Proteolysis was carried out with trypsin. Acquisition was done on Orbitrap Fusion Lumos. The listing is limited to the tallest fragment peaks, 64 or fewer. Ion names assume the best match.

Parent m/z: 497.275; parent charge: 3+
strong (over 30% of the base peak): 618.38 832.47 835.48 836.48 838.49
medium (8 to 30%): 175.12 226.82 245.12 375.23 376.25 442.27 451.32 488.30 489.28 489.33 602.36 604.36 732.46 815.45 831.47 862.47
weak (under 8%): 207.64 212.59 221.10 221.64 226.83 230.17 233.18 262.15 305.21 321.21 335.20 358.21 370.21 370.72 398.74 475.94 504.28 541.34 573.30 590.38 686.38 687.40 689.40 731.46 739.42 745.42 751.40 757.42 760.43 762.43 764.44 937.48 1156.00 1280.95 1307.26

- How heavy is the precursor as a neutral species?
  With 1.00728 as the proton mass, (m/z − 1.00728) × 3 = 1488.803 Da.

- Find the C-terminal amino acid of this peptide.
  The residue is arginine (R).

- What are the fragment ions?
  175.12 = y1, 305.21 = intact tag, 370.21 = y6(2+), 376.25 = b1, 475.94 = parent-64(3+), 489.28 = y4, 489.33 = b2, 602.36 = y5, 604.36 = b3, 687.40 = b4-64, 739.42 = y6, 751.40 = b4, 937.48 = y8-64

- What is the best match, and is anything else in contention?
  [TMTpro]-AIDM[Oxidation]HISNLR, 90% / [TMTpro]-AIDM[Oxidation]HINSLR, 5%
The peaks leave doubt about the order of one residue pair.

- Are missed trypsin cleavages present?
  It has none.

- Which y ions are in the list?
  y1, y4, y5 and y6.

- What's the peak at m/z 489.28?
  m/z: 489.28 | Ion: y4 | Description: the last 4 residues (SNLR), charge 1+